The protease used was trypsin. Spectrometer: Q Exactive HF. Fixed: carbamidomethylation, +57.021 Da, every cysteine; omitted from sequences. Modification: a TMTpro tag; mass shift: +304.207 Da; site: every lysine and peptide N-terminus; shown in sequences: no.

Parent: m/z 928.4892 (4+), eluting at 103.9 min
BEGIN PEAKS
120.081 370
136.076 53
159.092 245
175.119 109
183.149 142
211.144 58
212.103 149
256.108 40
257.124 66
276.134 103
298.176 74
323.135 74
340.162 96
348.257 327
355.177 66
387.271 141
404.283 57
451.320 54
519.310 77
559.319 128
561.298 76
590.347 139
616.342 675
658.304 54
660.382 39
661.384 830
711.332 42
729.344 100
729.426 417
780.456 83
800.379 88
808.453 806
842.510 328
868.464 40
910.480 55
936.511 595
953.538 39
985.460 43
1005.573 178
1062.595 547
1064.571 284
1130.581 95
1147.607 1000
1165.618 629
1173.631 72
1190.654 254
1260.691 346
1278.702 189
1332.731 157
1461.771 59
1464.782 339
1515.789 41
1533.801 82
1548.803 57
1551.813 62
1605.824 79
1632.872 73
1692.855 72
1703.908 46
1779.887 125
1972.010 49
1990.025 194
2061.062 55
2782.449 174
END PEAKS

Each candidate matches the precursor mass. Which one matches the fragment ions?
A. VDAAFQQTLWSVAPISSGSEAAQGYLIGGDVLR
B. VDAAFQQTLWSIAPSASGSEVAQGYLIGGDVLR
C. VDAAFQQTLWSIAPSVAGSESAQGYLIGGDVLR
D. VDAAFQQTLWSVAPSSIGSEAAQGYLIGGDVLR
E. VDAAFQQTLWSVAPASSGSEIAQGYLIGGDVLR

The answer is A. How many b and y ions match? 28 for A, 20 for B, 21 for C, 26 for D and 22 for E.

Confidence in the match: very strong
Assignments: 175.119 [y1], 387.271 [y3], 559.319 [y5], 616.342 [y6], 729.426 [y7], 842.510 [y8], 1005.573 [y9], 1062.595 [y10], 1190.654 [y11], 1332.731 [y13], 1461.771 [y14], 1548.803 [y15], 1605.824 [y16], 1692.855 [y17], 1779.887 [y18], 1990.025 [y20], 2061.062 [y21], 404.283 [b1], 519.310 [b2], 590.347 [b3], 661.384 [b4], 808.453 [b5], 936.511 [b6], 1064.571 [b7], 1165.618 [b8], 1278.702 [b9], 1464.782 [b10], 1551.813 [b11], 1173.631 [y11-NH3], 1972.010 [y20-H2O], 1147.607 [b8-H2O], 1260.691 [b9-H2O], 1533.801 [b11-H2O], 1632.872 [b12-H2O], 1703.908 [b13-H2O], 780.456 [a5], 183.149 [int. PI-CO], 211.144 [int. PI], 257.124 [int. QQ], 276.134 [int. FQ], 298.176 [int. PIS], 120.081 [immonium F], 136.076 [immonium Y], 159.092 [immonium W]